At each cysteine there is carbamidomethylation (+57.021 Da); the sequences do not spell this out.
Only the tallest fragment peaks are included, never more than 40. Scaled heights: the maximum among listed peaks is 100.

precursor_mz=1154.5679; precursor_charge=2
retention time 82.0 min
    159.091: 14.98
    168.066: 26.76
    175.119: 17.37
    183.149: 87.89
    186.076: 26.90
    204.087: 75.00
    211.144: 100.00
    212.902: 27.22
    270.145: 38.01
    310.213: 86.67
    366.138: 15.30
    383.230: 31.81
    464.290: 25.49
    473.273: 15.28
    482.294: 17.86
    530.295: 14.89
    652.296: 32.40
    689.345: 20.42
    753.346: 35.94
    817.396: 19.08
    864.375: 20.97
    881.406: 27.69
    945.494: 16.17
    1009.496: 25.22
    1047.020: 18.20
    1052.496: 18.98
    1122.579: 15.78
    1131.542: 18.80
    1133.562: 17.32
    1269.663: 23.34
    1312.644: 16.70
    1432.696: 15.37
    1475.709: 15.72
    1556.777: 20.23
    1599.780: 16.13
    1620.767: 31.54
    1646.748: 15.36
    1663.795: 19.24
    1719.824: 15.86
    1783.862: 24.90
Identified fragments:
652.296 → y6
753.346 → y7 +T
881.406 → y8 +Q
1052.496 → y9 +K[+43.0058]
1312.644 → y11 +FL
1475.709 → y12 +Y
1663.795 → y14 +GM
270.145 → b3 +TAP
383.230 → b4 +I
482.294 → b5 +V
689.345 → y7-CH4SO
864.375 → y8-NH3
1599.780 → y14-CH4SO
1646.748 → y14-NH3
464.290 → b5-H2O
310.213 → int(PIV)
473.273 → int(PIVY)
530.295 → int(PIVYG)
Peptide call: TAPIVYGMYFLK[+43.0058]QTGTM[+15.9949]EAK (long shot, 35%)
Measured neutral mass: 2307.121 Da

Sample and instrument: The sample comes from Dreissena polymorpha. Proteins were subjected to digestion with trypsin. Data were collected on Q Exactive HF.